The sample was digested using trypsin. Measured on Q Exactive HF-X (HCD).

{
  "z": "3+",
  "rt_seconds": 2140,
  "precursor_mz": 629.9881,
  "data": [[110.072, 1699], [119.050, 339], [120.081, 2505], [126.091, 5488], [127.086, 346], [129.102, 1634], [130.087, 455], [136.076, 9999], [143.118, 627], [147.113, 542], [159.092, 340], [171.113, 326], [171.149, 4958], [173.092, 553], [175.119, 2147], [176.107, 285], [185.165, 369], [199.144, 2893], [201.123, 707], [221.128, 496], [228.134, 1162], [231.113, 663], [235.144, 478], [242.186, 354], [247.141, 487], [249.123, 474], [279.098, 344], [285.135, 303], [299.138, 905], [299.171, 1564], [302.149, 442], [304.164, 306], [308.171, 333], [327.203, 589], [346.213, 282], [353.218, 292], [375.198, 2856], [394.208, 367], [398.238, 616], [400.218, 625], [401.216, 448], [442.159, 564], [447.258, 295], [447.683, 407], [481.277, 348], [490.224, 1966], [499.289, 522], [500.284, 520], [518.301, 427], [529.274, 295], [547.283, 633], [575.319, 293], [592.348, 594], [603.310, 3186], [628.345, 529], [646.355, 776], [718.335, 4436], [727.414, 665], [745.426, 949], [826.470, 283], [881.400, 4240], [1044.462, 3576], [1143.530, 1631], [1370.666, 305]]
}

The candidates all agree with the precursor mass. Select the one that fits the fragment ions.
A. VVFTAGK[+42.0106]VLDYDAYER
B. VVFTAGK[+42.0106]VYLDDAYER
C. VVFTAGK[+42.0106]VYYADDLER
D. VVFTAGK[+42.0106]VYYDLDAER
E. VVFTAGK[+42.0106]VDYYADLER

Candidate D. b and y ions that find a matching peak: 11 for A, 12 for B, 13 for C, 16 for D and 12 for E.

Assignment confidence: 99%
Labelled peaks:
  136.076 imm Y
  126.091 imm K(ac)-NH3
  171.149 a2
  718.335 y6
  881.400 y7
  1044.462 y8
  603.310 y5
  199.144 b2
  375.198 y3
  120.081 imm F
  175.119 y1
  490.224 y4
  1143.530 y9
  299.171 int(AGK[+42.0106])
  228.134 int(GK[+42.0106])
  745.426 b7
  727.414 b7-H2O
  231.113 int(FT-H2O)
  143.118 imm K(ac)
  400.218 int(TAGK[+42.0106])
  398.238 int(AGK[+42.0106]V)
  327.203 int(GK[+42.0106]V)
  442.159 int(YYD)
  173.092 int(TA)
  500.284 b5-H2O
  221.128 int(FT-CO)
  249.123 int(FT)
  518.301 b5
  279.098 int(YD)
  304.164 y2
  1370.666 y11
  447.258 b4
  575.319 b6
  346.213 b3